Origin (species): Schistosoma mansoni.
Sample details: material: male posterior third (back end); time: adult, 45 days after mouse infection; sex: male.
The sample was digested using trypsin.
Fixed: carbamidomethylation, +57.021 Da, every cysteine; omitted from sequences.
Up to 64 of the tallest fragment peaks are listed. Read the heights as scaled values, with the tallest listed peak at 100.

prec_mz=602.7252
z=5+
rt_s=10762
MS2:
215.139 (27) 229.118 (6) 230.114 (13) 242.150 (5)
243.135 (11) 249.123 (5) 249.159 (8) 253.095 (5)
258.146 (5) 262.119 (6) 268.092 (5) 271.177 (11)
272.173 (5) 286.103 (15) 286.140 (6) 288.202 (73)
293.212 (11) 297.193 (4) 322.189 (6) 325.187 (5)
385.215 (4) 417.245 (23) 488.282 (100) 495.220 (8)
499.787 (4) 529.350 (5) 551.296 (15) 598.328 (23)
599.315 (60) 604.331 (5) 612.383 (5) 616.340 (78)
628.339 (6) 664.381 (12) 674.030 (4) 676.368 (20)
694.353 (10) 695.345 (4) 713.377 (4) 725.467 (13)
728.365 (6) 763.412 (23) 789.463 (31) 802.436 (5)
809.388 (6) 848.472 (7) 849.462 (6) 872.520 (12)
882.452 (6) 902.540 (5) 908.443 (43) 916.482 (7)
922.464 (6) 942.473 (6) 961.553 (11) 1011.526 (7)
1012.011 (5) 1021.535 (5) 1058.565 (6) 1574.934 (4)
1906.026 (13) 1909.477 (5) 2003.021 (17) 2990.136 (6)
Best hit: AGTLAHLEDLRDDKLN(deam)GIISLFQAEIR - 0.80
Marked peaks: internal TL at 215.139, internal DL at 229.118, b3 at 230.114, internal LE at 243.135, y2-17 at 271.177, internal LN(deam)G at 286.140, y2 at 288.202, internal LAH at 322.189, b4-18 at 325.187, y3 at 417.245, y4 at 488.282, internal HLED at 495.220, b6 at 551.296, y5-18 at 598.328, parent-17^5 at 599.315, y5 at 616.340, b7 at 664.381, b13-18^2 at 695.345, y6 at 763.412, b16^2 at 882.452, b9 at 908.443, b10 at 1021.535, b20-18^2 at 1058.565